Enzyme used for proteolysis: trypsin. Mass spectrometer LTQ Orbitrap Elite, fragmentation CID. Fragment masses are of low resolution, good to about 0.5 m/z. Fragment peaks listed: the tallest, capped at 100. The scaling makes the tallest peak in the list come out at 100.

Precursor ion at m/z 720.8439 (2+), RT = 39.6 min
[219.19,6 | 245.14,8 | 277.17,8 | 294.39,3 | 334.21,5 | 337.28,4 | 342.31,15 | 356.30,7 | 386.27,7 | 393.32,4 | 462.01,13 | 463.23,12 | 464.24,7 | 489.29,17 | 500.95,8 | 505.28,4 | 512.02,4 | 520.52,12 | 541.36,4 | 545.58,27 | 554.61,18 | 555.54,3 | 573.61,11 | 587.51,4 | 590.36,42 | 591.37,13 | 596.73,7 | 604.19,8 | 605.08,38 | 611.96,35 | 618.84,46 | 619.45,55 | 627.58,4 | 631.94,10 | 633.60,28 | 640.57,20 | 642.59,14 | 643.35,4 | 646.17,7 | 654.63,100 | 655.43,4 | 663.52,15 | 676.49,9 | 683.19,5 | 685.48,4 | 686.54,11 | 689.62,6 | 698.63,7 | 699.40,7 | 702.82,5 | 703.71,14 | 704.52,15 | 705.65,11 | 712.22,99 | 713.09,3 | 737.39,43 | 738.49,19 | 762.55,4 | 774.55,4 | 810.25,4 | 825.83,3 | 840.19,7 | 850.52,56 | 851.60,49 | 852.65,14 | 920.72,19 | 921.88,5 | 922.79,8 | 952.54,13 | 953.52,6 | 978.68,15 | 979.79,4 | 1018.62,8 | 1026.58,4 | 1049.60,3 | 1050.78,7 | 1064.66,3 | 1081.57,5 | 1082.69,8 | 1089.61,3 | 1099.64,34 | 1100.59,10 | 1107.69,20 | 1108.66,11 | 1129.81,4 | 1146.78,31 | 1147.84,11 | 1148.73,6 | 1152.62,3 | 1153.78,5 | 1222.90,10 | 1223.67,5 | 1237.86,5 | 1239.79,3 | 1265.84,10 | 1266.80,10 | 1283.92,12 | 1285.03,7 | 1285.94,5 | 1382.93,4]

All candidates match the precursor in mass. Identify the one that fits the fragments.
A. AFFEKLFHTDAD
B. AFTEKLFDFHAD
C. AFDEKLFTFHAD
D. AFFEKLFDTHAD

C (AFDEKLFTFHAD).

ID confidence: 0.99
Fragment matches:
342.31: y3
489.29: y4
590.36: y5
737.39: y6
850.52: y7
978.68: y8
1107.69: y9
554.61: y9++
611.96: y10++
685.48: y11++
219.19: b2
334.21: b3
591.37: b5
704.52: b6
952.54: b8
1099.64: b9
618.84: b10++
654.63: b11++
1089.61: y9-H2O
545.58: y9-H2O++
686.54: b6-H2O
1081.57: b9-H2O
1082.69: b9-NH3
676.49: a6 or y11-H2O++
712.22: precursor-H2O++
738.49: y6 13C
953.52: b8 13C
979.79: y8 13C
1100.59: b9 13C
1108.66: y9 13C